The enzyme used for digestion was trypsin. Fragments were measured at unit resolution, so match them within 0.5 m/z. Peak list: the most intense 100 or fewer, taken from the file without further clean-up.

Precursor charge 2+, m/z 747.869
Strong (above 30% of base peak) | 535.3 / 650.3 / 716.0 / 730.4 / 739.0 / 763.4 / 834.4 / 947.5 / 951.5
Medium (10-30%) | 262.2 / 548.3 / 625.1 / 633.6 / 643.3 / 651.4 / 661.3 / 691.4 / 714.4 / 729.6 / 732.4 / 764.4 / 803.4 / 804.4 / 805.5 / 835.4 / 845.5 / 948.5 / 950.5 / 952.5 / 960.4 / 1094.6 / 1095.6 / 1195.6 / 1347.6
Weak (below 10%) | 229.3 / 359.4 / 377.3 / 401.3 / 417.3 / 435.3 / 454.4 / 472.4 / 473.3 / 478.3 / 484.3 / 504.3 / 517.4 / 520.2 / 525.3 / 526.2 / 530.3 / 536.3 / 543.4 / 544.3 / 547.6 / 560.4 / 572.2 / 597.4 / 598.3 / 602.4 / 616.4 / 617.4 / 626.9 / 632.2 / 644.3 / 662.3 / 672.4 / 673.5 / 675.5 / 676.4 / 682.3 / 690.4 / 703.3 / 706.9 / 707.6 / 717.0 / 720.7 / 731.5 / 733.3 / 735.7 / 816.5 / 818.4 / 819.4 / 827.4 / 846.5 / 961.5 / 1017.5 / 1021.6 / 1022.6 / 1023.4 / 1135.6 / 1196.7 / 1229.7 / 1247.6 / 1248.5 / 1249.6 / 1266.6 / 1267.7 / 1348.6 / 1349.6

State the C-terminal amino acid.
Lysine, written K.

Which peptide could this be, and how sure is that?
IDATM[Oxidation]IALDGTETK
Probability: 99%
Alternative assignments: n/a

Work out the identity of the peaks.
229.3: b2 | 377.3: y3 | 401.3: b4 | 478.3: y4 | 520.2: a5 | 530.3: b5-18 | 535.3: y5 | 536.3: y5+i | 548.3: b5 | 598.3: y11^2 | 643.3: b6-18 | 650.3: y6 | 651.4: y6+i | 661.3: b6 | 662.3: b6+i | 691.4: y13^2 | 714.4: b7-18 | 732.4: b7 | 733.3: b7+i | 739.0: p-18^2 | 763.4: y7 | 764.4: y7+i | 816.5: y8-18 | 827.4: b8-18 | 834.4: y8 | 835.4: y8+i | 845.5: b8 | 846.5: b8+i | 947.5: y9 | 948.5: y9+i | 960.4: b9 | 961.5: b9+i | 1017.5: b10 | 1094.6: y10 | 1095.6: y10+i | 1195.6: y11 | 1196.7: y11+i | 1229.7: b12-18 | 1247.6: b12 | 1266.6: y12 | 1267.7: y12+i

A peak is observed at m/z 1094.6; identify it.
The ion y10 accounts for m/z 1094.6: the last 10 residues (MIALDGTETK), charge 1+.